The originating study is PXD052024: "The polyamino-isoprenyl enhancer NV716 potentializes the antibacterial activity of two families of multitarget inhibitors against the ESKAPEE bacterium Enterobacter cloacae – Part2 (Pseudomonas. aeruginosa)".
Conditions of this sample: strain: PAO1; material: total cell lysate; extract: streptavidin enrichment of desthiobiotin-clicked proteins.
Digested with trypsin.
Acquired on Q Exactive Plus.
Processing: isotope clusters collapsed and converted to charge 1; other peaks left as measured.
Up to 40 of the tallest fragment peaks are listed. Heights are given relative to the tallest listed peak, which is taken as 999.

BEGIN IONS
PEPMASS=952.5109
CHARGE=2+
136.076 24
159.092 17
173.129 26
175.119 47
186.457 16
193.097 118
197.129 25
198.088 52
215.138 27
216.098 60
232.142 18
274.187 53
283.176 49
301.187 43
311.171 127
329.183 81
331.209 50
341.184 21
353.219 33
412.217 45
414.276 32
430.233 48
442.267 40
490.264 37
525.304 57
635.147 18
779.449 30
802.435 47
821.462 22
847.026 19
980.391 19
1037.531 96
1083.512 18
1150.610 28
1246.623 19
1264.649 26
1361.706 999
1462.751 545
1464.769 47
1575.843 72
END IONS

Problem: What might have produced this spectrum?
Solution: GASLITPNLSEFETIVGR
Reliability: 0.99

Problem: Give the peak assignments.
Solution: y1 at 175.119, internal IT-H2O at 197.129, b3-H2O at 198.088, internal IT at 215.138, b3 at 216.098, y2 at 232.142, a4 at 301.187, b4-H2O at 311.171, b4 at 329.183, y3 at 331.209, internal PNLS at 412.217, b5 at 442.267, b6-H2O at 525.304, y7 at 821.462, y9 at 1037.531, y10 at 1150.610, y11 at 1264.649, y12 at 1361.706, y13 at 1462.751, y14 at 1575.843

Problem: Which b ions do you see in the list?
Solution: b3, b4 and b5.

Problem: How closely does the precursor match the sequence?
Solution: Compared with the calculated m/z (952.5098), the error amounts to +1.1 ppm.

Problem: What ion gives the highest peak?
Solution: The peak at m/z 1361.706 comes from y12, that is, the last 12 residues (PNLSEFETIVGR), charge 1+.

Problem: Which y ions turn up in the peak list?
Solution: y1, y2, y3, y7, y9, y10, y11, y12, y13 and y14.